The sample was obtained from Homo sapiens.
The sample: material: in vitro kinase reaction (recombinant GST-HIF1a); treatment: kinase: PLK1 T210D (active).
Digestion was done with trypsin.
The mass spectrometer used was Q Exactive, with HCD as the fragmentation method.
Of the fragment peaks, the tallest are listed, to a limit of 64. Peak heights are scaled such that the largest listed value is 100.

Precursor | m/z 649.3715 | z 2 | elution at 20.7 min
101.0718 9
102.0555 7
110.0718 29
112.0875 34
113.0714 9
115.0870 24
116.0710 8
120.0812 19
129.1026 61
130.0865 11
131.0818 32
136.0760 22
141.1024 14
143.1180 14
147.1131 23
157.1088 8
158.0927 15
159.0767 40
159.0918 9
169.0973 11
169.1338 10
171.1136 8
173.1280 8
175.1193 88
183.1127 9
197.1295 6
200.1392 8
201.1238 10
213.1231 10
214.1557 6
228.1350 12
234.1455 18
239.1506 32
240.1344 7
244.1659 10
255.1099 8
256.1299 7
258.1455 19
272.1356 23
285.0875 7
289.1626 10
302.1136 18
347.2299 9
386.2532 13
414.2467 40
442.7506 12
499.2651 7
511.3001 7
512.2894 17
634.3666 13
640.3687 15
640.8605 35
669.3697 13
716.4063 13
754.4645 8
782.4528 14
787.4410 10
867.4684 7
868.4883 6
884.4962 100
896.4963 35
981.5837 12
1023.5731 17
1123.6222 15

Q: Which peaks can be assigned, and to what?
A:
175.1193: y1 +R
289.1626: y2 +N
716.4063: y6
787.4410: y7 +A
884.4962: y8 +P
442.7506: y8 2+
159.0767: b2 +SA
258.1455: b3 +V
414.2467: b4 +R
511.3001: b5 +P
669.3697: b7 +AS
782.4528: b8 +L
896.4963: b9 +N
1123.6222: b11 +LN
157.1088: y1-H2O
158.0927: y1-NH3
272.1356: y2-NH3
499.2651: y4-NH3
867.4684: y8-NH3
1023.5731: y9-NH3
512.2894: y9-NH3 2+
240.1344: b3-H2O
131.0818: a2
386.2532: a4
640.3687: parent-H2O 2+
640.8605: parent-NH3 2+
141.1024: int(PA-CO)
143.1180: int(AV-CO)
169.0973: int(PA)
171.1136: int(AV)
173.1280: int(SL-CO)
183.1127: int(SL-H2O)
200.1392: int(LN-CO)
201.1238: int(SL)
228.1350: int(LN)
256.1299: int(PAS)
112.0875: immonium R-NH3

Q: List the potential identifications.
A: SAVRPASLNLNR
Assignment confidence: 99%
Not ruled out: none close